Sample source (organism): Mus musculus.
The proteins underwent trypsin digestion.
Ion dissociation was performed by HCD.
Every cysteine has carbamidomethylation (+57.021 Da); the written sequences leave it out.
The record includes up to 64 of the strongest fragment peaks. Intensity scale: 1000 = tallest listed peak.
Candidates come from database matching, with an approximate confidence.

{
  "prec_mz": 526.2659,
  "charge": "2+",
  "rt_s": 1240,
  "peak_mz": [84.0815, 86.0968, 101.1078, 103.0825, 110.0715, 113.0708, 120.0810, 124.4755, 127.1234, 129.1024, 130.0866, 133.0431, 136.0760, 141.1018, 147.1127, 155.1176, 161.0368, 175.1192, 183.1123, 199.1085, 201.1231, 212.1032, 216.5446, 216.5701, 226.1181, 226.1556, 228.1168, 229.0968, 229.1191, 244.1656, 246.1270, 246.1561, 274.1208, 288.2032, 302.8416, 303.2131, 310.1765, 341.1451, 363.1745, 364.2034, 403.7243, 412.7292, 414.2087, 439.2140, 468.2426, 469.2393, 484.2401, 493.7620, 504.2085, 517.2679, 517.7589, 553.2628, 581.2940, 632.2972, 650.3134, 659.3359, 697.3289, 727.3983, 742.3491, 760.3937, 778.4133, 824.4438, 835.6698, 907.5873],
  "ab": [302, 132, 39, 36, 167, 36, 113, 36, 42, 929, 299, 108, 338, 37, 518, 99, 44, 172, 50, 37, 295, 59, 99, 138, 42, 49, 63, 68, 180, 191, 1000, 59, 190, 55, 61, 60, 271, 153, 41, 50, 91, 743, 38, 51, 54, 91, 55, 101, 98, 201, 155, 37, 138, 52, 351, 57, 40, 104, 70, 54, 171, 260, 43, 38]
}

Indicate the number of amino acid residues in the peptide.
The peptide has 8 residues.

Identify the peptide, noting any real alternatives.
CIKPNEYK
Conf.: very strong, 99%

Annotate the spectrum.
y1 147.1127 | y2 310.1765 | y3 439.2140 | y4 553.2628 | y5 650.3134 | y6 778.4133 | b2 274.1208 | b6 742.3491 | y1-H2O 129.1024 | y1-NH3 130.0866 | y5-H2O 632.2972 | y6-H2O 760.3937 | b6-NH3²⁺ 363.1745 | a1 133.0431 | a2 246.1270 | prec-H2O²⁺ 517.2679 | prec-NH3²⁺ 517.7589 | int(PN) 212.1032 | int(KP) 226.1556 | int(PNE) 341.1451 | int(KPNE) 469.2393 | int(PNEY) 504.2085 | immonium K-NH3 84.0815 | immonium L/I 86.0968 | immonium K 101.1078 | immonium Y 136.0760

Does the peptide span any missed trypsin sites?
No.

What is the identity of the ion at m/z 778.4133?
For m/z 778.4133, the assignment is y6: the last 6 residues (KPNEYK), charge 1+.

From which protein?
Unconventional myosin-VIIb (Myo7b, Q99MZ6), residues 654 to 661.

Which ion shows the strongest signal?
mz=246.1270; ion=a2; description=the first 2 residues (CI), charge 1+, minus CO